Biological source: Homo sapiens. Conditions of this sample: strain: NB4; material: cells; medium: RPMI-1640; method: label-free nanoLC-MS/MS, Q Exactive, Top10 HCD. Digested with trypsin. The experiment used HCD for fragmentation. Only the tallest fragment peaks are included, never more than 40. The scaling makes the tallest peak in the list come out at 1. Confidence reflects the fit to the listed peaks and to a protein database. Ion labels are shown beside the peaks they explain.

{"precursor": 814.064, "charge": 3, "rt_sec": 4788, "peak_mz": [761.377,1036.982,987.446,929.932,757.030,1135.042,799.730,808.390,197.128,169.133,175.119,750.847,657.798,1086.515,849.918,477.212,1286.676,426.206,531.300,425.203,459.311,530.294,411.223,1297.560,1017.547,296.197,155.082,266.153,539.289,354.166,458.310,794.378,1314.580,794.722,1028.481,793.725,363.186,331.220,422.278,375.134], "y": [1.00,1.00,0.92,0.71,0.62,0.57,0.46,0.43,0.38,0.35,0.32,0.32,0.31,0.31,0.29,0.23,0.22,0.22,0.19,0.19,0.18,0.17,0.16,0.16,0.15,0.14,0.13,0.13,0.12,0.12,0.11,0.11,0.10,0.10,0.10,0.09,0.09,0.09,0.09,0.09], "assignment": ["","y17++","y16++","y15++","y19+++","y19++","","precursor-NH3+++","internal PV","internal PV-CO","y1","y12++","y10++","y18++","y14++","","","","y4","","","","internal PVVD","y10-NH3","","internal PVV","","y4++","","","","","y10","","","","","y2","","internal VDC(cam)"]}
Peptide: (carb)-KPVVDC(cam)VVSVPC(cam)FYTDAERR (99%)
Modifications: carbamylation on the N-terminus, carbamidomethylation on C6 and carbamidomethylation on C12; Elemental formula: C105H166N30O33S2; Theoretical neutral mass: 2439.1675 Da; Matched intensity: 66%; Backbone bonds with an ion: 11 of 19; From protein: Heat shock 70 kDa protein 4 (HSPA4, P34932); Measured neutral mass: 2439.170 Da; Residues whose order the peaks leave open: S9-V10, P11-D16, A17-E18